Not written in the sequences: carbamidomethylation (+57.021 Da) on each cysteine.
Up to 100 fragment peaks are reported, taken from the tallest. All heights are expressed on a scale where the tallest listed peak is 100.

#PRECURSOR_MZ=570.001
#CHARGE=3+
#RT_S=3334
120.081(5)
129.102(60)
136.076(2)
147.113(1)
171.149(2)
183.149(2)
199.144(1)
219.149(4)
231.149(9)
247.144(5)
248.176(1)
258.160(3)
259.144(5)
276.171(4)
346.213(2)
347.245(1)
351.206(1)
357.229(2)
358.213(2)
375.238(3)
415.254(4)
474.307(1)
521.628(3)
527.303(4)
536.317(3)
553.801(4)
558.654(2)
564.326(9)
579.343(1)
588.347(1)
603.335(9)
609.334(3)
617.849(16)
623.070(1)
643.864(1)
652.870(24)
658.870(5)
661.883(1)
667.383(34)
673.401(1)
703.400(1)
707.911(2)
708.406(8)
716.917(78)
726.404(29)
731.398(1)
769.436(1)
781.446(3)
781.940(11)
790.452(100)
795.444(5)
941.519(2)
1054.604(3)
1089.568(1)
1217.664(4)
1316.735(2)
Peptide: KFVVYIERIQREK
Certainty: confident, 99%
Lower-ranked matches: -
Chemical formula: C79H130N22O20; Calculated mass: 1706.9832 Da; Bonds covered: 8 of 12; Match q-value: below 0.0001; Source protein: 60S ribosomal protein L26 (LOC113505833, A0A7E5WUF4); Position in protein: 77-89; Observed mass: 1706.981 Da; Residues the ladder does not order: I6-E7, I9-E12
Annotation: y(1) 147.113 | y(5) 673.401 | y(6)^2+ 415.254 | y(8)^2+ 536.317 | y(9)^2+ 617.849 | y(10)^2+ 667.383 | y(12)^2+ 790.452 | y(12)^3+ 527.303 | b(2) 276.171 | b(3) 375.238 | b(4) 474.307 | b(12)^2+ 781.446 | y(1)-H2O 129.102 | y(7)-NH3 941.519 | y(8)-NH3 1054.604 | y(9)-NH3 1217.664 | y(9)-NH3^2+ 609.334 | y(10)-NH3 1316.735 | y(10)-NH3^2+ 658.870 | y(12)-NH3^2+ 781.940 | b(2)-H2O 258.160 | b(2)-NH3 259.144 | b(3)-H2O 357.229 | b(3)-NH3 358.213 | b(11)-NH3^2+ 708.406 | a(2) 248.176 | a(3) 347.245 | p-NH3^3+ 564.326 | internal-VV-CO 171.149 | internal-VV 199.144 | internal-FV-CO 219.149 | internal-FV 247.144 | internal-FVV 346.213 | immonium F 120.081 | immonium Y 136.076

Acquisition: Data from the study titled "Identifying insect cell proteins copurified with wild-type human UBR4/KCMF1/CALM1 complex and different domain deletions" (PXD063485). Species of origin: Trichoplusia ni. Protease used: trypsin. Spectra were recorded on Orbitrap Exploris 480 using HCD fragmentation.